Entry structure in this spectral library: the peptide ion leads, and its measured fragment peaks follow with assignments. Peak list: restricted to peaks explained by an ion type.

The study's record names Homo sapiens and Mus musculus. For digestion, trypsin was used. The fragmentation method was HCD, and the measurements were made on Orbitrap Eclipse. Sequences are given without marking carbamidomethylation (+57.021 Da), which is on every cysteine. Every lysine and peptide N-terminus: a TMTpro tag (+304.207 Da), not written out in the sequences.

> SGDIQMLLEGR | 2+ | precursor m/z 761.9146
1131.5790|12 = y10
1074.5538|4 = y9
1057.5334|3 = y9-NH3
1049.5604|9 = b7
959.5335|100 = y8
936.4773|20 = b6
908.4828|7 = a6
846.4488|9 = y7
805.4372|44 = b5
777.4402|6 = a5
718.3909|11 = y6
677.3787|16 = b4
587.3512|6 = y5
564.2944|43 = b3
486.2729|3 = internal IQML
474.2672|8 = y4
457.2387|3 = y4-NH3
392.2449|6 = b1
373.1902|12 = internal IQM
361.1830|6 = y3
344.1564|4 = y3-NH3
305.2140|7 = cleaved tag
245.1314|4 = internal ML
243.1338|4 = internal LE
242.1497|6 = internal IQ
232.1399|46 = y2
227.1747|4 = internal LL
215.1131|8 = y2-NH3
175.1185|21 = y1
158.0920|11 = y1-NH3
Probability correct: 99%

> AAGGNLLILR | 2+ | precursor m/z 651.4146
1014.6237|12 = b8
926.5760|43 = y9
901.5399|45 = b7
855.5397|21 = y8
788.4571|79 = b6
760.4628|13 = a6
724.4707|14 = y6-NH3
675.3738|100 = b5
627.4548|15 = y5
561.3311|14 = b4
514.3710|12 = y4
504.3098|9 = b3
447.2886|18 = b2
401.2861|10 = y3
376.2513|30 = b1
348.2565|19 = a1
342.1768|9 = internal GGNL
305.2143|35 = cleaved tag
300.1296|8 = internal AGGN
288.2029|15 = y2
271.1762|16 = y2-NH3
175.1188|88 = y1
158.0923|14 = y1-NH3
Probability correct: 99%